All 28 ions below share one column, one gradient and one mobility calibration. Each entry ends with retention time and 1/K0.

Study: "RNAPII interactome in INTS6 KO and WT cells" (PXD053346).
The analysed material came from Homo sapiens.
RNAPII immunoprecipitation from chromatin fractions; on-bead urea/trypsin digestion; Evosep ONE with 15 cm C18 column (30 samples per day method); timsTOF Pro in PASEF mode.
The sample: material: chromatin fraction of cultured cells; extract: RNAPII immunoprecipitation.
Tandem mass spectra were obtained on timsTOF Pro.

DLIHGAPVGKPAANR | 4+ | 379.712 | 14.1 min | 0.712
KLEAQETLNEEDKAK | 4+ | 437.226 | 10.4 min | 0.753
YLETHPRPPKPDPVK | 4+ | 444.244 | 10.7 min | 0.779
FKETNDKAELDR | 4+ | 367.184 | 8.1 min | 0.723
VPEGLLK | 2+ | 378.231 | 18.6 min | 0.732
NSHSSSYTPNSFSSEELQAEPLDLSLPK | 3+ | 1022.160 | 32.5 min | 1.057
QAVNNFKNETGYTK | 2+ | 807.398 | 11.7 min | 1.022
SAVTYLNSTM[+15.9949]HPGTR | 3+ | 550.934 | 14.7 min | 0.797
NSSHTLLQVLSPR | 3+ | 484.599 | 26.1 min | 0.760
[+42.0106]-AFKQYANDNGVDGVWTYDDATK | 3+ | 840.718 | 29.9 min | 0.973
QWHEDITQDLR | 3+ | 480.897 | 20.9 min | 0.779
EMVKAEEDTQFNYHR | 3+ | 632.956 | 14.5 min | 0.890
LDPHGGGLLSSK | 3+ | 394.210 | 15.1 min | 0.692
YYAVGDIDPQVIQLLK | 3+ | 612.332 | 41.7 min | 0.882
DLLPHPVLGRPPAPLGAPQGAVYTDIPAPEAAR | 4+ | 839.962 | 34.3 min | 0.947
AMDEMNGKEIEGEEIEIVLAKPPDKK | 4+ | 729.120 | 27.9 min | 0.924
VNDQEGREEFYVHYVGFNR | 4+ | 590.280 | 24.6 min | 0.873
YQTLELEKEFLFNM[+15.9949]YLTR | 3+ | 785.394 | 39.3 min | 0.918
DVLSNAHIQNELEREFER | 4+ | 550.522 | 29.7 min | 0.824
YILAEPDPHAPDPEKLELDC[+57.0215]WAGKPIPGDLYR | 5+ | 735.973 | 33.5 min | 0.968
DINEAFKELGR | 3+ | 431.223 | 25.7 min | 0.743
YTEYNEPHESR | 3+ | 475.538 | 8.2 min | 0.790
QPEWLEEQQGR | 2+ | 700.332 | 19.7 min | 0.933
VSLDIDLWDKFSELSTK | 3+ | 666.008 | 42.0 min | 0.838
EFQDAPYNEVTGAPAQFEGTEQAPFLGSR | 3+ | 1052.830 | 34.5 min | 1.033
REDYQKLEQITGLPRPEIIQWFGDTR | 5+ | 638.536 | 37.0 min | 0.903
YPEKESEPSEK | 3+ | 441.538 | 6.2 min | 0.727
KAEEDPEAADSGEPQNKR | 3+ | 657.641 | 6.1 min | 0.824